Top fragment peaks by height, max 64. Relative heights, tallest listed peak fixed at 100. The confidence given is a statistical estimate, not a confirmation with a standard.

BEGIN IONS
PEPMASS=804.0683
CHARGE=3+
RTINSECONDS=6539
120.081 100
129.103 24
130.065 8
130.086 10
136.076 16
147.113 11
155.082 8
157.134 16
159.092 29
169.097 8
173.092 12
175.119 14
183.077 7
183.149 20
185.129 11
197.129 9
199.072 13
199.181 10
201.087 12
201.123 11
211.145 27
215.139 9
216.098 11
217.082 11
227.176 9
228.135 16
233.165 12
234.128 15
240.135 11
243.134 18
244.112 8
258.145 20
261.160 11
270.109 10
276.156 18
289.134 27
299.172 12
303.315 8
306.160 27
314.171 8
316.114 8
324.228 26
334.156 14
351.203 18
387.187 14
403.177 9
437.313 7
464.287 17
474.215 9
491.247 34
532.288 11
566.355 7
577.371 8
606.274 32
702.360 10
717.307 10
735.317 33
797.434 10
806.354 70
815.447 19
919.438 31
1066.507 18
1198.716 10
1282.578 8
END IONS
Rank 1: WFSAPLLLEASEFLAEDSQEK
Est. probability: 0.99
Other possibilities: -
Theoretical neutral mass: 2409.1740 Da | Matched intensity: 78% | Protein: UDP-glucose:glycoprotein glucosyltransferase 1 (Uggt1, Q6P5E4) | Protein positions: 55-75 | Neutral mass: 2409.183 Da | Order not fixed by the main ion series: W1-F2, S3-L6, L8-A10, S11-E12, S18-Q19
What each peak is:
- y1, 147.113
- y2, 276.156
- y4, 491.247
- y5, 606.274
- y6, 735.317
- y7, 806.354
- y8, 919.438
- y9, 1066.507
- y11, 1282.578
- b2, 334.156
- b6, 702.360
- b7, 815.447
- y1-H2O, 129.103
- y1-NH3, 130.086
- y2-H2O, 258.145
- y3-NH3, 387.187
- y6-H2O, 717.307
- b3-H2O, 403.177
- b4-H2O, 474.215
- b7-H2O, 797.434
- a2, 306.160
- int LA-CO, 157.134
- int AP, 169.097
- int EA-CO, 173.092
- int EA-H2O, 183.077
- int PL-CO, 183.149
- int LA, 185.129
- int SE-H2O, 199.072
- int LL-CO, 199.181
- int EA, 201.087
- int PL, 211.145
- int LE-CO, 215.139
- int SQ, 216.098
- int SE, 217.082
- int LL, 227.176
- int FL-CO, 233.165
- int LE, 243.134
- int FL, 261.160
- int LEA, 314.171
- int AED, 316.114
- int PLL, 324.228
- int PLLL, 437.313
- int PLLLE, 566.355
- immonium F, 120.081
- immonium W, 159.092

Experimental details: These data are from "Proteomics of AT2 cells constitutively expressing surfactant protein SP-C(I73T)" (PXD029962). Material from Mus musculus was analysed. AT2 cells isolated, proteins extracted by MPLEx, reduced, alkylated, trypsin digested, C18 desalted; nanoLC (70 cm C18) on Q Exactive HF-X, data-dependent HCD, label-free. Digestion was done with trypsin. The fragments were produced by HCD.